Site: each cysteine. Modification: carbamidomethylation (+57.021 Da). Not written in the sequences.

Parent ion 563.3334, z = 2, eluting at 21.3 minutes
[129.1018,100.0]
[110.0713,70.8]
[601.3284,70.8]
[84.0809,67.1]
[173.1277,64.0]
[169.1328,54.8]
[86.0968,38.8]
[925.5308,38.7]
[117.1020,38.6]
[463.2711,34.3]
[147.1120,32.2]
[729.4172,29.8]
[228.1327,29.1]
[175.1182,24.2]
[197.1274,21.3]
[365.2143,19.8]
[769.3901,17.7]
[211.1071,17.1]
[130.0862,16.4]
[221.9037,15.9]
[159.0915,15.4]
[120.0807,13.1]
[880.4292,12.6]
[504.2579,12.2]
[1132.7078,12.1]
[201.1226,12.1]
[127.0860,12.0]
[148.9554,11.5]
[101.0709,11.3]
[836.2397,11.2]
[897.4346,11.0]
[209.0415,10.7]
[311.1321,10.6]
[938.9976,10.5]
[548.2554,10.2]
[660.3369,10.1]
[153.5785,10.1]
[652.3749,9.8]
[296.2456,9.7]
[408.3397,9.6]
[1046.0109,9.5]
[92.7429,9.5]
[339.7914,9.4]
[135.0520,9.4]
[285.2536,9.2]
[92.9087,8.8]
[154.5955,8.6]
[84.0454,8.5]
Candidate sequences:
1. TVPVKPESLR (prob. 90%)
Modifications: none
Monoisotopic mass: 1124.6554 Da
Bond coverage: 4 of 9
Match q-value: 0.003
Taxon: Nitrospira moscoviensis
Peak labels:
601.3284  y5
84.0809  imm(K-NH3)
173.1277  a2
86.0968  imm(L/I)
925.5308  y8
463.2711  y8^2+
729.4172  y6
175.1182  y1
365.2143  y6^2+
201.1226  b2
84.0454  imm(E-H2O)

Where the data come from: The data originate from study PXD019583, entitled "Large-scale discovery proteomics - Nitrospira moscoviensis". organism=Nitrospira moscoviensis. For digestion, trypsin was used. The data come from Q Exactive.